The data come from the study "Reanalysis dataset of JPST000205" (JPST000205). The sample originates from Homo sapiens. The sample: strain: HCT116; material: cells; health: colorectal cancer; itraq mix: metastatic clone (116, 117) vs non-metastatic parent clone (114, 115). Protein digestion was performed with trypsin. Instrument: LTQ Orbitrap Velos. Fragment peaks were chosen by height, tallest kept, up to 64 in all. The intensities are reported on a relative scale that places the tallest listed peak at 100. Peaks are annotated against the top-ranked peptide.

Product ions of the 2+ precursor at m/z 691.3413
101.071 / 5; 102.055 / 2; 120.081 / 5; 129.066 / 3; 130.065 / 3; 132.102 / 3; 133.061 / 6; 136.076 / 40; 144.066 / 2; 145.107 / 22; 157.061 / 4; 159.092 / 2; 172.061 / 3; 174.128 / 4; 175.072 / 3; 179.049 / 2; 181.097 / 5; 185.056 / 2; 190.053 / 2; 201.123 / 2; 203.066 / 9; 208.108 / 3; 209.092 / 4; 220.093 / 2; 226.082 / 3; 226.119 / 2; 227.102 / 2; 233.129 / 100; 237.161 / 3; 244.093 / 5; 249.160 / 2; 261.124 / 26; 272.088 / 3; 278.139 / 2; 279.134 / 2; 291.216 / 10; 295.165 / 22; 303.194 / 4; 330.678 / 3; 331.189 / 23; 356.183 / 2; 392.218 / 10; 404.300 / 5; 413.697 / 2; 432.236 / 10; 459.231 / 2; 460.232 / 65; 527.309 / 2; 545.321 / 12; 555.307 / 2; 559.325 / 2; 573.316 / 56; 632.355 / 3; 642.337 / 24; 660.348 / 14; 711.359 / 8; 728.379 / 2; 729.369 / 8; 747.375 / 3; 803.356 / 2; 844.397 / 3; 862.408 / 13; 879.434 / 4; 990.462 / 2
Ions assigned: y(1)+ at 132.102 | y(2)+ at 295.165 | y(3)+ at 392.218 | b(1)+ at 331.189 | b(2)+ at 460.232 | b(3)+ at 573.316 | b(4)+ at 660.348 | b(5)+ at 747.375 | b(6)+ at 862.408 | b(7)+ at 990.462 | b(3)-H2O+ at 555.307 | b(4)-H2O+ at 642.337 | b(5)-H2O+ at 729.369 | b(6)-H2O+ at 844.397 | a(1)+ at 303.194 | a(2)+ at 432.236 | a(3)+ at 545.321 | a(4)+ at 632.355 | internal-SS-H2O at 157.061 | internal-SS at 175.072 | internal-SD-H2O at 185.056 | internal-LS at 201.123 | internal-SD at 203.066 | internal-QP at 226.119 | internal-PY-CO at 233.129 | internal-DQ at 244.093 | internal-PY at 261.124 | imm(Q) at 101.071 | imm(E) at 102.055 | imm(Y) at 136.076 | imm(W) at 159.092
Proposed peptide: [iTRAQ4plex]-WELSSDQPYL
Certainty: 99%
Next best: none found
Calculated mass: 1380.6683 Da
Matched intensity: 80%
Protein: NADH dehydrogenase [ubiquinone] 1 alpha subcomplex subunit 7 (NDUFA7, O95182)
Species: Homo sapiens
Observed mass: 1380.668 Da
Order not fixed by the main ion series: none